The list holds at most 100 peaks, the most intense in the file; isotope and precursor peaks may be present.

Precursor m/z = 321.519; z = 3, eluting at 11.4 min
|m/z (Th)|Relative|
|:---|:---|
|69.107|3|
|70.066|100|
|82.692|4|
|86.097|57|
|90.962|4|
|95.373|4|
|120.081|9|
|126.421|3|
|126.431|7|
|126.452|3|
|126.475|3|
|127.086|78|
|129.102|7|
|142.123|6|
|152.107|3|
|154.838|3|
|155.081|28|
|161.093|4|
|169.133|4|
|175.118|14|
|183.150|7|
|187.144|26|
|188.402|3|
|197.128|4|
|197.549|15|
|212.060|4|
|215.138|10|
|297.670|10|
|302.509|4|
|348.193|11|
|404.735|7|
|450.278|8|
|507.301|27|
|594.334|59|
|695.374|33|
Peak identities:
ion	m/z
imm(P)	70.066
a2	127.086
y5	594.334
imm(L/I)	86.097
y6	695.374
b2	155.081
y4	507.301
int. LT-CO	187.144
y1	175.118
y6(2+)	348.193
y5(2+)	297.670
int. LT	215.138
imm(F)	120.081
y3	450.278
y7(2+)	404.735
int. LT-H2O	197.128
y8(3+)	302.509
Ranked matches:
1. GPLTSGFKR | secure
PTMs: none | Elemental formula: C43H71N13O12 | Backbone bonds with an ion: 7 of 8 | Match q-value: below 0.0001 | Source protein: Phosphatidate cytidylyltransferase, mitochondrial (SMACR_01181, A0A8S8ZY13) | Position in protein: 506-514 | Protein's organism: Sordaria macrospora

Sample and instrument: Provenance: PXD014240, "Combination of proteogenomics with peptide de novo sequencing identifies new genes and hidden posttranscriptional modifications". The material is from Sordaria macrospora. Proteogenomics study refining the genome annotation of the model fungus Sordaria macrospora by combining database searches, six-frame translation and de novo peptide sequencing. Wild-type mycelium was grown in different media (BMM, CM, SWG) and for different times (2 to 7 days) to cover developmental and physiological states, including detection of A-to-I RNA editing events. Proteins were cut into peptides with trypsin.